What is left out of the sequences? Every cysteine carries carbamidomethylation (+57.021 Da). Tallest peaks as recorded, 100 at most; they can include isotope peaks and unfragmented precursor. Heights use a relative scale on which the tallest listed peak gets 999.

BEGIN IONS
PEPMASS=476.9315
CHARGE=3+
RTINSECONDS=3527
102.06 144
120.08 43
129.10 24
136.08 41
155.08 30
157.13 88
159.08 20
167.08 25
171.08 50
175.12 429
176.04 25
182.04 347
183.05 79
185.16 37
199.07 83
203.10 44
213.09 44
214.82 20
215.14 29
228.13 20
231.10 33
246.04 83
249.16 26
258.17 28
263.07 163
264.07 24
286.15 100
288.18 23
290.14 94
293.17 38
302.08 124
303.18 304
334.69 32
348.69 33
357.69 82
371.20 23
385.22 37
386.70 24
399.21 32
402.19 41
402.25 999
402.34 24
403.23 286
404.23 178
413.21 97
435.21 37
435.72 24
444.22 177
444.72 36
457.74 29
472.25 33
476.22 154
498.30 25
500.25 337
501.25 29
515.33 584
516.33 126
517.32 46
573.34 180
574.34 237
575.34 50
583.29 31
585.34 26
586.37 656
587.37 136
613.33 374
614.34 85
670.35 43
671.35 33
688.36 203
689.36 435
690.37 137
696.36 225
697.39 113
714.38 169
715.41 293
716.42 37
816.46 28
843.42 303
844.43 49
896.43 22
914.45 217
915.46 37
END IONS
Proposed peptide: VRDELTEAIVQR
How sure: 0.99
Molecular formula: C60H105N19O21 | Matched intensity: 60% | Bond coverage: 9 of 11 | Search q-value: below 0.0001 | Protein's organism: Liquorilactobacillus hordei | Neutral mass: 1427.773 Da
Ion assignments: 175.12 y(1), 303.18 y(2), 402.25 y(3), 515.33 y(4), 258.17 y(4)++, 586.37 y(5), 715.41 y(6), 816.46 y(7), 371.20 b(3), 500.25 b(4), 613.33 b(5), 714.38 b(6), 357.69 b(6)++, 843.42 b(7), 914.45 b(8), 457.74 b(8)++, 286.15 y(2)-NH3, 385.22 y(3)-NH3, 498.30 y(4)-NH3, 120.08 b(2)-NH3++, 696.36 b(6)-H2O, 348.69 b(6)-H2O++, 413.21 b(7)-H2O++, 472.25 a(4), 585.34 a(5), 203.10 int(TE-CO), 213.09 int(TE-H2O), 215.14 int(LT), 228.13 int(VQ), 231.10 int(TE), 102.06 immonium E, 501.25 b(4) iso1, 587.37 y(5) iso1, 614.34 b(5) iso1, 716.42 y(6) iso1, 844.43 b(7) iso1, 915.46 b(8) iso1

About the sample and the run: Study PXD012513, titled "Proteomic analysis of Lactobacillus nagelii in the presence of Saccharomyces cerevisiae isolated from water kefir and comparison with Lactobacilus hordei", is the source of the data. Sample conditions: organism: Liquorilactobacillus hordei; strain: TMW 1.1822; material: whole culture cells; treatment: none (single culture); time: 10 hour; medium: water kefir medium. The peptides result from digestion with trypsin. The instrument in this experiment was Q Exactive HF; ions were fragmented by HCD.